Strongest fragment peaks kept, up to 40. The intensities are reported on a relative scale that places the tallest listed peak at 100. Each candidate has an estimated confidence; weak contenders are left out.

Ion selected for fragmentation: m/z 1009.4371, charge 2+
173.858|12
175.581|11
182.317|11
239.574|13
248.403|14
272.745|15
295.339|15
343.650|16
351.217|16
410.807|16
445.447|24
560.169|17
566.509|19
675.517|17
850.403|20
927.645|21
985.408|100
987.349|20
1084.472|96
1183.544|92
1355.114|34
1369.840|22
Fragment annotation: 985.408 [y8]
Shortlist: {"FPGKDSETNGPQNDSHC[Carbamidomethyl]K": "60%"}

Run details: Taxon: Mus musculus. Sample conditions: material: RNA pull-down eluate from differentiated neuronal cell lysate; extract: desthiobiotinylated RNA affinity purification. Cleavage enzyme: trypsin. Analysis was carried out on Q Exactive HF. Fragment m/z values are singly charged equivalents where a charge could be assigned, and as recorded otherwise.